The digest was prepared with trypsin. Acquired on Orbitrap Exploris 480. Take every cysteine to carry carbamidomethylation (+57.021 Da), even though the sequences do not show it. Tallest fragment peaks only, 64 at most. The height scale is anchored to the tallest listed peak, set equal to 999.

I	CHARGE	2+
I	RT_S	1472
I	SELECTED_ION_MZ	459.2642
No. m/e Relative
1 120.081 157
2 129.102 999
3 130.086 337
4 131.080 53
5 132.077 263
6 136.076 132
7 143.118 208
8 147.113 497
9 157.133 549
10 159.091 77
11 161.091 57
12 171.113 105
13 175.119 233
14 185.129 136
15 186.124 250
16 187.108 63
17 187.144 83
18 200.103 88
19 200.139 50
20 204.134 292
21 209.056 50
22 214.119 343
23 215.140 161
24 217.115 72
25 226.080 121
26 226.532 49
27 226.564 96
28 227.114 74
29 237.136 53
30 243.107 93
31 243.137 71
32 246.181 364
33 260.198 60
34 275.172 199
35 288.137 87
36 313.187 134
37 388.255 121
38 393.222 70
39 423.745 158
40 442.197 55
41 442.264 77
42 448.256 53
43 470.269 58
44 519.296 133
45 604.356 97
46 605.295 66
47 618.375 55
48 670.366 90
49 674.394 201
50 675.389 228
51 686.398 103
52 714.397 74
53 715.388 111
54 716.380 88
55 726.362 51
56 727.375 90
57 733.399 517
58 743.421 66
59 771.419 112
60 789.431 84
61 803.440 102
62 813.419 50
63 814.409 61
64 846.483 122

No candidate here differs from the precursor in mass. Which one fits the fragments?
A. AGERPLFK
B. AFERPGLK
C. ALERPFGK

Selected: C, ALERPFGK. b and y ions that find a matching peak: 4 for A, 5 for B and 11 for C.

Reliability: confident
Identified fragments:
mz,ion
129.102,y1-H2O
157.133,a2
733.399,y6
147.113,y1
130.086,y1-NH3
204.134,y2
186.124,y2-H2O
423.745,y7^2
120.081,immonium F
185.129,b2
846.483,y7
771.419,b7
715.388,y6-H2O
686.398,a6
604.356,y5
714.397,b6
743.421,a7
187.108,y2-NH3
470.269,b4
448.256,y4